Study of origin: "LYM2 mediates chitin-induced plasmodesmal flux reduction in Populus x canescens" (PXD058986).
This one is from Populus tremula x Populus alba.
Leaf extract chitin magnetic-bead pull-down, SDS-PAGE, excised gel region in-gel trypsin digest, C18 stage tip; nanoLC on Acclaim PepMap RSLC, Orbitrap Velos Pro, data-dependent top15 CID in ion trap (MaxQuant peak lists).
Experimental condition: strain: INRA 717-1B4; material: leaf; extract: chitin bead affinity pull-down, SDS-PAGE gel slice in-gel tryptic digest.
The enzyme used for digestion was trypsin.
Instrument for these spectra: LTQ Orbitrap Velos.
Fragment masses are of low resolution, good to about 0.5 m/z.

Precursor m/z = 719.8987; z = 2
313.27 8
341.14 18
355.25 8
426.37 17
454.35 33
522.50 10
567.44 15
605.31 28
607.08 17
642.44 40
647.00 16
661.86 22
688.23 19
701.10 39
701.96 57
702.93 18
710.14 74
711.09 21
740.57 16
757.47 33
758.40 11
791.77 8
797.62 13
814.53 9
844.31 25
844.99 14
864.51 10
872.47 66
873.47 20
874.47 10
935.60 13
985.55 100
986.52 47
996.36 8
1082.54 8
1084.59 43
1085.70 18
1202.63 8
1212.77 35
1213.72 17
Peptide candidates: {"LLGAVLDDPDAALR": "90%"}
PTMs: none
Theoretical neutral mass: 1437.7827 Da
Explained intensity: 54%
Backbone bonds with an ion: 6 of 13
Stretches of unproven order: G3-A4, P9-R14
Annotated peaks:
b4: 355.25
a5: 426.37
b5: 454.35
b6: 567.44
y12^2+: 607.08
y6: 642.44
y7: 757.47
y7 iso1: 758.40
b8: 797.62
y8: 872.47
y8 iso1: 873.47
y9: 985.55
y9 iso1: 986.52
y10: 1084.59
y10 iso1: 1085.70
y12: 1212.77
y12 iso1: 1213.72